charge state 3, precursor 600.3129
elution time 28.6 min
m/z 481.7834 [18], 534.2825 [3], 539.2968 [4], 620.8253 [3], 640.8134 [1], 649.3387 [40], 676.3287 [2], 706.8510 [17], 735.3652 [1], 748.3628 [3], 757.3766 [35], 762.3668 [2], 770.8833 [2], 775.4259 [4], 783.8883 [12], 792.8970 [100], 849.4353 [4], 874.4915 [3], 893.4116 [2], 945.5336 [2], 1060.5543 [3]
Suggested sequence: TLATDGYDAVQIGYRR
Assignment confidence: secure, 99%
Not ruled out: none found
Elemental formula: C78H123N23O26
Backbone bonds with an ion: 8 of 15
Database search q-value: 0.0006
Measured neutral mass: 1797.917 Da
Order not fixed by the main ion series: A9-R16
Peaks accounted for:
| m/z | ion |
|---|---|
| 792.90 | y14 2+ |
| 649.34 | y11 2+ |
| 757.38 | y13 2+ |
| 481.78 | y8 2+ |
| 706.85 | y12 2+ |
| 783.89 | y14-H2O 2+ |
| 539.30 | y9 2+ |
| 849.44 | y15 2+ |
| 775.43 | y6-NH3 |
| 534.28 | y4-NH3 |
| 620.83 | y10 2+ |
| 1060.55 | y9-NH3 |
| 874.49 | y7-NH3 |
| 748.36 | y13-H2O 2+ |
| 945.53 | y8-NH3 |

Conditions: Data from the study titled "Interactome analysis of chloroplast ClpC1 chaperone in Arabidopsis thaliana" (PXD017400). The analysed material came from Arabidopsis thaliana. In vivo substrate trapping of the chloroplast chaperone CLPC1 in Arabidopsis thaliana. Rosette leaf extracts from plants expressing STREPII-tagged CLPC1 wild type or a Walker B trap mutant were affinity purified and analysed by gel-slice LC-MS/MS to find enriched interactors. Recorded for this sample: material: rosette leaf, StrepTactin affinity eluate. Peptides were produced with trypsin as the protease. Instrument used: Q Exactive.